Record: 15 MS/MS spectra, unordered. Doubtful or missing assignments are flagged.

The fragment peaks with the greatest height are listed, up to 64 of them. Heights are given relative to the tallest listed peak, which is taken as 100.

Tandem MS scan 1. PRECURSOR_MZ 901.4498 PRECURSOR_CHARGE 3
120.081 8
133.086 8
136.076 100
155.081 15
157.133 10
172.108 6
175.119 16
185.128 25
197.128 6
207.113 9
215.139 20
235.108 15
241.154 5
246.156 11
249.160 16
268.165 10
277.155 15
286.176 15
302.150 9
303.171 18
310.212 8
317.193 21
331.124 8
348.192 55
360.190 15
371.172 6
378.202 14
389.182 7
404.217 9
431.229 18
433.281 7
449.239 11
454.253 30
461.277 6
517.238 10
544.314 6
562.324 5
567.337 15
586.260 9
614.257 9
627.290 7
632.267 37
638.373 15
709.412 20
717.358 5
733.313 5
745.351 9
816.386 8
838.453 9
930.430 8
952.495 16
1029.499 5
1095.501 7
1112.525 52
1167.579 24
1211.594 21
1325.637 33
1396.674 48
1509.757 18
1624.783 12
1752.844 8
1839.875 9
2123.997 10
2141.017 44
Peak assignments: 175.119 is y1 +R, 246.156 is y2 +A, 317.193 is y3 +A, 454.253 is y4 +H, 567.337 is y5 +L, 638.373 is y6 +A, 709.412 is y7 +A, 838.453 is y8 +E, 952.495 is y9 +N, 1112.525 is y10 +C(cam), 1211.594 is y11 +V, 1325.637 is y12 +N, 1396.674 is y13 +A, 1509.757 is y14 +I, 1624.783 is y15 +D, 1752.844 is y17 +GA, 1839.875 is y18 +S, 2141.017 is y21 +PGF, 185.128 is b2 +LA, 348.192 is b3 +Y, 461.277 is b4 +L, 562.324 is b5 +T, 1095.501 is y10-NH3, 2123.997 is y21-NH3, 544.314 is b5-H2O, 157.133 is a2, 433.281 is a4, 155.081 is PG internal, 197.128 is LT-H2O internal, 207.113 is AY-CO internal, 215.139 is LT internal, 235.108 is AY internal, 249.160 is YL-CO internal, 277.155 is YL internal, 302.150 is PGF internal, 331.124 is SGAD internal, 360.190 is YLT-H2O internal, 378.202 is YLT internal, 389.182 is PGFS internal, 449.239 is AYLT internal, 517.238 is PGFSGA internal, 120.081 is immonium F, 136.076 is immonium Y
Peptide: LAYLTPGFSGADIANVC(cam)NEAALHAAR
Chance of being right: 0.99
Error: -0.2 ppm
Share of listed intensity explained: 78%
Residues the ladder does not order: L1-A2, P6-F8, G10-A11

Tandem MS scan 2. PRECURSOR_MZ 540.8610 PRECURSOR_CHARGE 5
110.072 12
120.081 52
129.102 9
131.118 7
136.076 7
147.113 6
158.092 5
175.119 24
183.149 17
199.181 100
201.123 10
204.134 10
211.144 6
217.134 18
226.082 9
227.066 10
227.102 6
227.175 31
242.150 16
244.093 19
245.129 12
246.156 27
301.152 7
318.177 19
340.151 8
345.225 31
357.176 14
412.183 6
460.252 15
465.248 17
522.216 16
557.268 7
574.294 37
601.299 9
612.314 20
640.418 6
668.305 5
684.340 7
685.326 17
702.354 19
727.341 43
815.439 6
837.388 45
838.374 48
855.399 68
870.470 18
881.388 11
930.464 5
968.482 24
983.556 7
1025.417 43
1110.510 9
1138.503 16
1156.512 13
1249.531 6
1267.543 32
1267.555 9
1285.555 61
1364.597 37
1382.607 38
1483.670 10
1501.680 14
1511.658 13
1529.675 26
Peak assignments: 175.119 is y1 +R, 246.156 is y2 +A, 345.225 is y3 +V, 460.252 is y4 +D, 574.294 is y5 +N, 702.354 is y6 +Q, 815.439 is y7 +L, 930.464 is y8 +D, 244.093 is b2 +EN, 522.216 is b9++, 1156.512 is b10 +L, 1285.555 is b11 +E, 1382.607 is b12 +P, 1529.675 is b13 +F, 158.092 is y1-NH3, 557.268 is y5-NH3, 684.340 is y6-H2O, 685.326 is y6-NH3, 226.082 is b2-H2O, 227.066 is b2-NH3, 1025.417 is b9-H2O, 1138.503 is b10-H2O, 1267.543 is b11-H2O, 1364.597 is b12-H2O, 1511.658 is b13-H2O, 1501.680 is a13, 217.134 is PF-CO internal, 227.102 is EP internal, 242.150 is LQ internal, 245.129 is PF internal, 357.176 is LQD internal, 601.299 is PFLQD internal, 110.072 is immonium H, 120.081 is immonium F
Peptide: ENTHTHAHDLEPFLQDLQNDVAR
Chance of being right: 0.99
Error: -0.1 ppm
Share of listed intensity explained: 54%
Residues the ladder does not order: E1-N2, T3-D9, L14-Q15

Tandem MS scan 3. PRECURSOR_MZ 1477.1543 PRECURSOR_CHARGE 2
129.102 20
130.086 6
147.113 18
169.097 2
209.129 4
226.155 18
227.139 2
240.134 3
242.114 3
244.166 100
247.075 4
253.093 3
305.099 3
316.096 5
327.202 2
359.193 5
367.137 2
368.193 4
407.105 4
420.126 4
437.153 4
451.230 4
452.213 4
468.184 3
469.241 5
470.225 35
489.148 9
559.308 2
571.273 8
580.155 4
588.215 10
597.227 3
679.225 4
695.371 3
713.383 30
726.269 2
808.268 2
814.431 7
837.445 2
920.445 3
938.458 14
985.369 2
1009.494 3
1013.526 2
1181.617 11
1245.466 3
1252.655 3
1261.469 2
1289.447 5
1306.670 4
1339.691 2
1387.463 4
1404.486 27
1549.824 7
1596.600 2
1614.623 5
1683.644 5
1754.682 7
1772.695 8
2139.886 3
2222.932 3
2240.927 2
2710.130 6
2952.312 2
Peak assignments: 147.113 is y1 +K, 244.166 is y2 +P, 359.193 is y3 +D, 559.308 is y5 +SI, 713.383 is y7 +PG, 814.431 is y8 +T, 1013.526 is y10 +AQ, 1181.617 is y12 +PA, 1252.655 is y13 +A, 1339.691 is y14 +S, 1549.824 is y16 +PL, 305.099 is b2 +(ac)-MM, 420.126 is b3 +D, 580.155 is b4 +C(cam), 679.225 is b5 +V, 808.268 is b6 +E, 1404.486 is b11, 1614.623 is b13 +PL, 1772.695 is b15 +SA, 2139.886 is b19, 2240.927 is b20 +T, 2710.130 is b25, 129.102 is y1-H2O, 130.086 is y1-NH3, 226.155 is y2-H2O, 227.139 is y2-NH3, 695.371 is y7-H2O, 1387.463 is b11-NH3, 1596.600 is b13-H2O, 1683.644 is b14-H2O, 1754.682 is b15-H2O, 2222.932 is b20-H2O, 169.097 is AP internal, 240.134 is APA internal, 242.114 is PGS internal, 247.075 is MD internal, 253.093 is HD internal, 367.137 is NHD internal, 368.193 is PAAQ internal, 407.105 is MDC(cam) internal, 468.184 is TNHD internal, 469.241 is PAAQT internal, 470.225 is PGSID internal
Peptide: (ac)-MMDC(cam)VEETNHDPLSAPAAQTPGSIDPK
Chance of being right: 0.99
Error: +0.0 ppm
Share of listed intensity explained: 80%
Source protein: Sorting nexin-6 isoform X3 (LOC118280197, A0A9R0F0F1)
Residues the ladder does not order: M1-M2, E7-D11, P12-L13, P16-A17, A18-Q19, P21-G22, S23-I24

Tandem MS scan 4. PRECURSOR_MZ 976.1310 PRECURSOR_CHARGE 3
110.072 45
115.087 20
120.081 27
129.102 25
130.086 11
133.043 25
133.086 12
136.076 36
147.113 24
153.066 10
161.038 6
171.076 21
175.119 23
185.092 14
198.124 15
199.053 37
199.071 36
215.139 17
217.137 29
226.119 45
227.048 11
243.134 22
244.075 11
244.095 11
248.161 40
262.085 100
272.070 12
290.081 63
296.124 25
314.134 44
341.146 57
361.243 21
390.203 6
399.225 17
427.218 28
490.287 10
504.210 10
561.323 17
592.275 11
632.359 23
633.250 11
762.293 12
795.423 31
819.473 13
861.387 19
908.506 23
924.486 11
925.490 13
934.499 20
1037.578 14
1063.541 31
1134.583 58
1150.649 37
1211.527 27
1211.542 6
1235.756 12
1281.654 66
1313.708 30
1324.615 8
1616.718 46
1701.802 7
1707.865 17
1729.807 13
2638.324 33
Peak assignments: 147.113 is y1 +K, 248.161 is y2 +T, 361.243 is y3 +I, 490.287 is y4 +E, 561.323 is y5 +A, 632.359 is y6 +A, 795.423 is y7 +Y, 908.506 is y8 +L, 1150.649 is y10 +EI, 1313.708 is y11 +Y, 290.081 is b2 +C(cam)E, 129.102 is y1-H2O, 130.086 is y1-NH3, 272.070 is b2-H2O, 133.043 is a1, 262.085 is a2, 341.146 is PQD internal, 504.210 is PQDY internal, 633.250 is PQDYE internal, 762.293 is PQDYEE internal, 110.072 is immonium H, 136.076 is immonium Y
Peptide: C(cam)EPQDYEEVVNHLYEILYAAEITK
Chance of being right: 0.90
Error: -1.0 ppm
Share of listed intensity explained: 42%
Residues the ladder does not order: C1-E2, P3-L13, E15-I16

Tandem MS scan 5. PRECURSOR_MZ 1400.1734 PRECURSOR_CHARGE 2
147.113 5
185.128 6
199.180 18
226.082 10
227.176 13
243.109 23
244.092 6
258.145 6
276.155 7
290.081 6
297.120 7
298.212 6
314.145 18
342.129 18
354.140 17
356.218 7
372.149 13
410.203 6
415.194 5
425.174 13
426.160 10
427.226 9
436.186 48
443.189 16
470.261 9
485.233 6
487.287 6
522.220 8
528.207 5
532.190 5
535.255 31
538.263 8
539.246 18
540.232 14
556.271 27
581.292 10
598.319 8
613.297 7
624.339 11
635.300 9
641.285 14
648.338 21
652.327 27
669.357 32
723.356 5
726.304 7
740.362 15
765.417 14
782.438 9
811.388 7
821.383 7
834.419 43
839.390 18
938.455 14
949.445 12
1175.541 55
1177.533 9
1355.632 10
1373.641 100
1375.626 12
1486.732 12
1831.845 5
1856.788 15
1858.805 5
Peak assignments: 147.113 is y1 +K, 276.155 is y2 +E, 436.186 is y3 +C(cam), 535.255 is y4 +V, 648.338 is y5 +L, 834.419 is y6 +W, 949.445 is y7 +D, 1175.541 is y9 +PE, 1373.641 is y11 +PT, 1486.732 is y12 +I, 1831.845 is y15 +SEE, 227.176 is b2 +LI, 356.218 is b3 +E, 470.261 is b4 +N, 598.319 is b5 +Q, 669.357 is b6 +A, 782.438 is b7 +I, 258.145 is y2-H2O, 1355.632 is y11-H2O, 581.292 is b5-NH3, 652.327 is b6-NH3, 765.417 is b7-NH3, 199.180 is a2, 185.128 is AI internal, 226.082 is EN-H2O internal, 243.109 is NQ internal, 244.092 is EN internal, 290.081 is C(cam)E internal, 314.145 is NQA internal, 342.129 is PED internal, 354.140 is ENQ-H2O internal, 372.149 is ENQ internal, 415.194 is DWL internal, 443.189 is ENQA internal, 485.233 is IENQ internal, 528.207 is PEDW internal, 540.232 is PTPED internal, 726.304 is PTPEDW internal, 740.362 is PEDWLV internal
Peptide: LIENQAIADSEEIPTPEDWLVC(cam)EK
Chance of being right: 0.99
Error: +0.1 ppm
Share of listed intensity explained: 73%
Source protein: Uncharacterized protein LOC118280646 isoform X1 (LOC118280646, A0A9R0DXE5)
Residues the ladder does not order: A8-D9, S10-E12, P14-T15, P16-E17

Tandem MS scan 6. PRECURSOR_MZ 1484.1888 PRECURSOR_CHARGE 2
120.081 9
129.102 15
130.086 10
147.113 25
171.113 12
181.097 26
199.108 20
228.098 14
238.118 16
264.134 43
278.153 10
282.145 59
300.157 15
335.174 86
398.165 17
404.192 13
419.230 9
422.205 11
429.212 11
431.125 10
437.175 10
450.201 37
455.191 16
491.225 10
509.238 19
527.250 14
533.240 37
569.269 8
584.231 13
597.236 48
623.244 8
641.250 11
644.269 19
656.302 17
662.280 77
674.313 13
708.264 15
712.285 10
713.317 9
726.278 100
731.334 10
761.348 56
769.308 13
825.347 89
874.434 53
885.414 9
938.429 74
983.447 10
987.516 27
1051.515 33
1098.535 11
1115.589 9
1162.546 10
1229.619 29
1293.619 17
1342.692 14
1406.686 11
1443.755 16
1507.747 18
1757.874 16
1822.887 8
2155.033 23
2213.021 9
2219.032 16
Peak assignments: 147.113 is y1 +K, 278.153 is y2 +M, 335.174 is y3 +G, 450.201 is y4 +D, 597.236 is y5 +M(ox), 726.278 is y6 +E, 825.347 is y7 +V, 938.429 is y8 +L, 1051.515 is y9 +L, 1293.619 is y11 +NQ, 1507.747 is y13 +TL, 2219.032 is y21, 129.102 is y1-H2O, 130.086 is y1-NH3, 533.240 is y5-CH4SO, 662.280 is y6-CH4SO, 708.264 is y6-H2O, 761.348 is y7-CH4SO, 874.434 is y8-CH4SO, 987.516 is y9-CH4SO, 1162.546 is y10-NH3, 1229.619 is y11-CH4SO, 1443.755 is y13-CH4SO, 1757.874 is y16-CH4SO, 2155.033 is y21-CH4SO, 228.098 is b3-H2O, 527.250 is b6-H2O, 674.313 is b7-H2O, 731.334 is b8-H2O, 885.414 is b10-H2O, 171.113 is PT-CO internal, 181.097 is PT-H2O internal, 199.108 is PT internal, 282.145 is PTT-H2O internal, 300.157 is PTT internal, 398.165 is PGGGE internal, 455.191 is PGGGEG internal, 120.081 is immonium F
Peptide: SSAPTTFGPGGGEGEQTLNQLLVEM(ox)DGMK
Chance of being right: 0.90
Error: -0.2 ppm
Share of listed intensity explained: 78%
Residues the ladder does not order: S1-G8, P9-Q16, T17-L18, N19-Q20

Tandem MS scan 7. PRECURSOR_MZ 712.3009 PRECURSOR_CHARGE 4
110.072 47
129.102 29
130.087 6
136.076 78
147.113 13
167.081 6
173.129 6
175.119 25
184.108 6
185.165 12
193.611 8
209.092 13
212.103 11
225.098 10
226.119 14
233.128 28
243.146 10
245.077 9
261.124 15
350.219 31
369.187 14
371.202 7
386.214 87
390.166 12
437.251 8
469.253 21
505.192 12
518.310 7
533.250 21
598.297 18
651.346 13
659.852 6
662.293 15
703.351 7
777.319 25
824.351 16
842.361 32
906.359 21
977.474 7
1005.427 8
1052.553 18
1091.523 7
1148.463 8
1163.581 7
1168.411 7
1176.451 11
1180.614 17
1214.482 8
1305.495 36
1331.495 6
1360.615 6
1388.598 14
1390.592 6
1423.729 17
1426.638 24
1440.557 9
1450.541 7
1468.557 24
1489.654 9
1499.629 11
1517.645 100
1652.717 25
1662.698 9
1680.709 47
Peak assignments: 175.119 is y1 +R, 386.214 is y3 +PN, 193.611 is y3++, 533.250 is y4 +M(ox), 662.293 is y5 +E, 777.319 is y6 +D, 906.359 is y7 +E, 350.219 is b3 +IVH, 437.251 is b4 +S, 651.346 is b6 +VD, 977.474 is b8 +YY, 1091.523 is b9 +N, 1388.598 is b11 +HC(cam), 1517.645 is b12 +E, 1680.709 is b13 +Y, 369.187 is y3-NH3, 469.253 is y4-CH4SO, 598.297 is y5-CH4SO, 842.361 is y7-CH4SO, 1005.427 is y8-CH4SO, 1148.463 is y9-H2O, 518.310 is b5-H2O, 1499.629 is b12-H2O, 1662.698 is b13-H2O, 185.165 is a2, 1360.615 is a11, 1489.654 is a12, 1652.717 is a13, 184.108 is PN-CO internal, 212.103 is PN internal, 225.098 is HS internal, 233.128 is YP-CO internal, 245.077 is ED internal, 261.124 is YP internal, 390.166 is EYP internal, 505.192 is PYED internal, 110.072 is immonium H, 136.076 is immonium Y
Peptide: IVHSVDYYNHC(cam)EYPYEDEM(ox)PNR
Chance of being right: 0.99
Error: -0.1 ppm
Share of listed intensity explained: 72%
Residues the ladder does not order: I1-H3, V5-D6, H10-C11, P14-Y15, P20-N21

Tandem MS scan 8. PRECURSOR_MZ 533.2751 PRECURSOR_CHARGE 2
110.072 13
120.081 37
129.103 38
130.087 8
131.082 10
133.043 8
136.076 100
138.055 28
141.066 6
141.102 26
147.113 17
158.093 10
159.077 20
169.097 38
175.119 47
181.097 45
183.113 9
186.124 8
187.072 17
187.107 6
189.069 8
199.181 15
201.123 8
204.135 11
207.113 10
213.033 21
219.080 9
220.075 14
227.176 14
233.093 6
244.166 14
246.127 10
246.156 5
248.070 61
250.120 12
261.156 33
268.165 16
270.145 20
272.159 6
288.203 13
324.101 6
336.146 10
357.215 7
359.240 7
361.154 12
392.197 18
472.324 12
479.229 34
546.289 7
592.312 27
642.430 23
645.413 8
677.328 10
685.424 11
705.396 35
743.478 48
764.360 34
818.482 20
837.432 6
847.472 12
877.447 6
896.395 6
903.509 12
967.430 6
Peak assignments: 147.113 is y1 +K, 204.135 is y2 +G, 261.156 is y3 +G, 392.197 is y4 +M, 479.229 is y5 +S, 592.312 is y6 +L, 705.396 is y7 +L, 818.482 is y8 +I, 248.070 is b2 +SC(cam), 361.154 is b3 +I, 129.103 is y1-H2O, 130.087 is y1-NH3, 186.124 is y2-H2O, 187.107 is y2-NH3, 220.075 is a2, 133.043 is immonium C(cam)
Peptide: SC(cam)ILLSMGGK
Chance of being right: 0.99
Error: -0.2 ppm
Share of listed intensity explained: 30%
Residues the ladder does not order: S1-C2

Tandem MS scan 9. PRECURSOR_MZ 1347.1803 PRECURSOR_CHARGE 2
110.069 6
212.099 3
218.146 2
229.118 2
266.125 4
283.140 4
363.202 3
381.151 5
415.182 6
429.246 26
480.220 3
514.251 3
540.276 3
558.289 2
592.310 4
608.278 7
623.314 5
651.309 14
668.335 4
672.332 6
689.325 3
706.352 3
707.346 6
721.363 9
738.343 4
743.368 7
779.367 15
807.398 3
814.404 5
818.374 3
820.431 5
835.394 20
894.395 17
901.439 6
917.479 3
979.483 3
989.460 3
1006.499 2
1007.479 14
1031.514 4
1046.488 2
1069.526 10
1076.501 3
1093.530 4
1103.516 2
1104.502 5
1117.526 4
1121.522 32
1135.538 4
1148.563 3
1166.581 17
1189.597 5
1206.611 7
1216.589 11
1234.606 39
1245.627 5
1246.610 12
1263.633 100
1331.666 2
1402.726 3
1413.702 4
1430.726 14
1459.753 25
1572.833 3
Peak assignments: 429.246 is y4, 558.289 is y5 +E, 672.332 is y6 +N, 743.368 is y7 +A, 814.404 is y8 +A, 901.439 is y9 +S, 1069.526 is y11 +PA, 1166.581 is y12 +P, 1263.633 is y13 +P, 1459.753 is y15 +PV, 1572.833 is y16 +I, 229.118 is b2 +DL, 415.182 is b4 +AD, 514.251 is b5 +V, 651.309 is b6 +H, 779.367 is b7 +Q, 894.395 is b8 +D, 1007.479 is b9 +L, 1121.522 is b10 +N, 1234.606 is b11 +I, 1331.666 is b12 +P, 1430.726 is b13 +V, 540.276 is y5-H2O, 1148.563 is y12-H2O, 1245.627 is y13-H2O, 1246.610 is y13-NH3, 623.314 is y13-H2O++, 989.460 is b9-H2O, 1103.516 is b10-H2O, 1104.502 is b10-NH3, 1216.589 is b11-H2O, 1413.702 is b13-NH3, 979.483 is a9, 1093.530 is a10, 1206.611 is a11, 1402.726 is a13, 266.125 is HQ internal, 283.140 is PNA internal, 363.202 is PPPA internal, 381.151 is HQD internal, 480.220 is DVHQ internal, 110.069 is immonium H
Peptide: DLADVHQDLNIPVPPPASAANEPNAK
Chance of being right: 0.99
Error: +0.1 ppm
Share of listed intensity explained: 81%
Source protein: Proteasome activator complex subunit 3 isoform X1 (LOC118268860, A0A9R0D430)
Residues the ladder does not order: D1-L2, A3-D4, P16-A17, P23-K26

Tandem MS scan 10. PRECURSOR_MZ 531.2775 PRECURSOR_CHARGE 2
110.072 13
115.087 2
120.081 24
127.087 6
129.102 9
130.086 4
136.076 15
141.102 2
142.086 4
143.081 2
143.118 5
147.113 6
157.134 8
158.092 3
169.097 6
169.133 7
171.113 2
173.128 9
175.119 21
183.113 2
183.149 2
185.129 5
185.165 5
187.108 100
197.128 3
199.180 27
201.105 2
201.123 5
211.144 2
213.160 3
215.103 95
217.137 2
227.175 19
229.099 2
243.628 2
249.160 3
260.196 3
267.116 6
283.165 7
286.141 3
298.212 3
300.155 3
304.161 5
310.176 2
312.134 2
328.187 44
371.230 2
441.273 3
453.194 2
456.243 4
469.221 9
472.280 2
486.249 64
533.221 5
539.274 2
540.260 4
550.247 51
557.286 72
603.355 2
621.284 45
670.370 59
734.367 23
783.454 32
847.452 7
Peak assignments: 175.119 is y1 +R, 453.194 is y3 +MM(ox), 550.247 is y4 +P, 621.284 is y5 +A, 734.367 is y6 +L, 847.452 is y7 +L, 215.103 is b2 +DV, 328.187 is b3 +L, 441.273 is b4 +L, 158.092 is y1-NH3, 486.249 is y4-CH4SO, 533.221 is y4-NH3, 267.116 is y4-NH3++, 557.286 is y5-CH4SO, 670.370 is y6-CH4SO, 783.454 is y7-CH4SO, 310.176 is b3-H2O, 187.108 is a2, 141.102 is AP-CO internal, 157.134 is LA-CO internal, 169.097 is AP internal, 185.129 is LA internal, 185.165 is VL-CO internal, 199.180 is LL-CO internal, 201.105 is PM-CO internal, 213.160 is VL internal, 227.175 is LL internal, 229.099 is PM internal, 298.212 is LLA internal
Peptide: DVLLAPMM(ox)R
Chance of being right: 0.65
Alternative assignments: DVLLAPM(ox)MR 0.30
Localization is not certain.

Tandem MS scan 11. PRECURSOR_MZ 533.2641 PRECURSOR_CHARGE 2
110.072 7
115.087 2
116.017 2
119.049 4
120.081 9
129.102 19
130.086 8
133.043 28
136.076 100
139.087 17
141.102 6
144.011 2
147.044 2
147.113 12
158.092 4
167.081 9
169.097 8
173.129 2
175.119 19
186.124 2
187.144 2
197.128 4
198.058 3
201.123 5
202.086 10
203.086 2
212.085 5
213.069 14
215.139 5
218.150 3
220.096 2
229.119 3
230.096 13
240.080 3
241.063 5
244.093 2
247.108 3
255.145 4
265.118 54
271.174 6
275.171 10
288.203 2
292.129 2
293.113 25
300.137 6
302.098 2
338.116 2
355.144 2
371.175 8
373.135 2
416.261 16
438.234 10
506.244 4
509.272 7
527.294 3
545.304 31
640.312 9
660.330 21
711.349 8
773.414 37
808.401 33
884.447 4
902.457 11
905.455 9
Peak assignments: 175.119 is y1 +R, 288.203 is y2 +L, 416.261 is y4 +GA, 545.304 is y5 +E, 660.330 is y6 +D, 773.414 is y7 +L, 902.457 is y8 +E, 293.113 is b2 +YE, 158.092 is y1-NH3, 271.174 is y2-NH3, 527.294 is y5-H2O, 884.447 is y8-H2O, 265.118 is a2, 201.123 is LD-CO internal, 229.119 is LD internal, 302.098 is DEG internal, 373.135 is DEGA internal, 136.076 is immonium Y
Peptide: YELDEGALR
Chance of being right: 0.99
Error: -0.2 ppm
Share of listed intensity explained: 51%
Residues the ladder does not order: G6-A7

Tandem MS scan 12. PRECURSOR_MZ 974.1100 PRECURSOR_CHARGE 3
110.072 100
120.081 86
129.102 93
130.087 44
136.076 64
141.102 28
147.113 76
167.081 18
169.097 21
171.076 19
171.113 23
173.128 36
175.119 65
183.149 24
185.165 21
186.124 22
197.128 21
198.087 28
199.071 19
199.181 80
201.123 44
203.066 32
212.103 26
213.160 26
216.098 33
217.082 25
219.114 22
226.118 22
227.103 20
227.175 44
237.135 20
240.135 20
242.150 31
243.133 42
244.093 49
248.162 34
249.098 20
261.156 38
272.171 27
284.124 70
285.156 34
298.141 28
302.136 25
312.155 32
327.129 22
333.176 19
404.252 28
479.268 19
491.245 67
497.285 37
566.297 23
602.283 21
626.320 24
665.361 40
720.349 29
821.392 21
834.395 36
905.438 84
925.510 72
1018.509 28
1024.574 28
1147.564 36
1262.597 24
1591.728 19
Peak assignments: 147.113 is y1 +K, 261.156 is y2 +N, 497.285 is y4 +HV, 626.320 is y5 +E, 925.510 is y8 +SVI, 1024.574 is y9 +V, 203.066 is b2 +DS, 129.102 is y1-H2O, 130.087 is y1-NH3, 298.141 is b3-H2O, 110.072 is immonium H
Peptide: DSIDM(ox)VNM(ox)KDDDNEELVSVIEHVNK
Chance of being right: 0.90
Error: -1.1 ppm
Share of listed intensity explained: 25%
Residues the ladder does not order: D1-S2, I3-L16, S18-I20, H22-V23

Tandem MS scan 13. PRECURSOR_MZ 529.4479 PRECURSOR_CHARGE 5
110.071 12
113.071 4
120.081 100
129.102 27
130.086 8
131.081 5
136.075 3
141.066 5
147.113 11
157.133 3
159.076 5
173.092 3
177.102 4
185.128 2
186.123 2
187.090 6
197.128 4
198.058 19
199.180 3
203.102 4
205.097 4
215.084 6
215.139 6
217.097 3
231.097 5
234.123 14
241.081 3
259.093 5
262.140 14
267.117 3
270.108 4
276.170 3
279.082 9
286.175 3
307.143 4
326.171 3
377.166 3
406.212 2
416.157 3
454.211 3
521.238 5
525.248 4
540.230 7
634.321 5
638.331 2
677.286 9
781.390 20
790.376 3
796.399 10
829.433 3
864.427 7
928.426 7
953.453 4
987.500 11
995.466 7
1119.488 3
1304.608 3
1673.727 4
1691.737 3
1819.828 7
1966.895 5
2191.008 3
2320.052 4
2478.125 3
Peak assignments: 147.113 is y1 +K, 262.140 is y2 +D, 377.166 is y3 +D, 540.230 is y4 +Y, 677.286 is y5 +H, 790.376 is y6 +I, 1119.488 is y9 +EEA, 1304.608 is y11 +GK, 1691.737 is y14 +EEE, 1819.828 is y15 +K, 205.097 is b2 +FG, 129.102 is y1-H2O, 130.086 is y1-NH3, 1673.727 is y14-H2O, 2191.008 is y18-H2O, 2320.052 is y19-H2O, 2478.125 is y21-H2O, 177.102 is a2, 131.081 is GT-CO internal, 141.066 is GT-H2O internal, 157.133 is AI-CO internal, 159.076 is GT internal, 185.128 is AI internal, 186.123 is GK internal, 203.102 is TE-CO internal, 231.097 is TE internal, 241.081 is EE-H2O internal, 259.093 is EE internal, 276.170 is FK internal, 416.157 is HYD internal, 110.071 is immonium H, 120.081 is immonium F, 136.075 is immonium Y
Peptide: FGTEELFKEEEGKEEAIHYDDK
Chance of being right: 0.99
Error: +0.3 ppm
Share of listed intensity explained: 60%
Source protein: Chromodomain-helicase-DNA-binding protein Mi-2 homolog isoform X1 (LOC118266664, A0A2H1WZF7)
Residues the ladder does not order: F1-G2, T3-F7, G12-K13, E14-A16

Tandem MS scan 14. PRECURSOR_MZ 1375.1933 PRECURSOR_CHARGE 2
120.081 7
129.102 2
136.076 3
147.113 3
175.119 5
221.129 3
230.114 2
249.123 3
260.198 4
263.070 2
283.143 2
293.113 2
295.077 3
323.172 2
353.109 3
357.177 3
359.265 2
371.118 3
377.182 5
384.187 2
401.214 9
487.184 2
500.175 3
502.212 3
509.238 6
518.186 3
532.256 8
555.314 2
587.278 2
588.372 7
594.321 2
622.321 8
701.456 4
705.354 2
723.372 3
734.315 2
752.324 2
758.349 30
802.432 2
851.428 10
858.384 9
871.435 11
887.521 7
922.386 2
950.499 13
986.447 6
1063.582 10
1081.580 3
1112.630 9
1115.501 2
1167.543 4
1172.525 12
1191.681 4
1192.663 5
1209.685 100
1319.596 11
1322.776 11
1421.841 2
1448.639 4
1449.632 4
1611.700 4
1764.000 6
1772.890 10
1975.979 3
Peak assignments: 147.113 is y1 +K, 260.198 is y2 +L, 359.265 is y3 +V, 588.372 is y5 +TQ, 701.456 is y6 +I, 887.521 is y8 +GE, 1112.630 is y10 +PQ, 1209.685 is y11 +P, 1322.776 is y12 +L, 1421.841 is y13 +V, 1764.000 is y17, 249.123 is b2 +TF, 377.182 is b3 +Q, 752.324 is b6 +LDM(ox), 129.102 is y1-H2O, 1191.681 is y11-H2O, 1192.663 is y11-NH3, 587.278 is b5-H2O, 734.315 is b6-H2O, 221.129 is a2, 230.114 is TQ internal, 263.070 is DM(ox) internal, 295.077 is M(ox)M(ox) internal, 323.172 is PPQ internal, 357.177 is QLD internal, 509.238 is PPQGE internal, 555.314 is PSGTVL internal, 622.321 is PPQGEI internal, 120.081 is immonium F
Peptide: TFQLDM(ox)M(ox)SPSGTVLPPQGEITQVLK
Chance of being right: 0.99
Error: +0.2 ppm
Share of listed intensity explained: 52%
Residues the ladder does not order: T1-F2, L4-M6, M7-S8, P9-T12, P16-Q17, G18-E19, T21-Q22

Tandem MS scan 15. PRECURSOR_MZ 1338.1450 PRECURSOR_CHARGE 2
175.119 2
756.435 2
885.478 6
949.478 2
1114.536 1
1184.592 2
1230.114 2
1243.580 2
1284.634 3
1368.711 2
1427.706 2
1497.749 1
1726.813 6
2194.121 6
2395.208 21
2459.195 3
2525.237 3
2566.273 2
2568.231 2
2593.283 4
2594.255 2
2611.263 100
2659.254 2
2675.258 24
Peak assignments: 175.119 is y1 +R, 949.478 is y8, 2459.195 is y22, 1230.114 is y22++, 1114.536 is b10, 1243.580 is b11 +E, 1427.706 is b13 +AI, 1726.813 is b16 +SPD, 756.435 is y7-CH4SO, 885.478 is y8-CH4SO, 1184.592 is y11-CH4SO, 1368.711 is y13-CH4SO, 1497.749 is y14-CH4SO, 2395.208 is y22-CH4SO
Peptide: TDAEAVLREEEAISPDELSVAQM(ox)R
Chance of being right: 0.90
Error: -0.1 ppm
Share of listed intensity explained: 26%
Residues the ladder does not order: T1-D2, A3-E10, A12-I13, S14-D16, E17-M23

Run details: Species in the dataset: Spodoptera frugiperda and Trichoplusia ni. Proteins were cut into peptides with trypsin. Note that fragments of known charge are reported as if singly charged.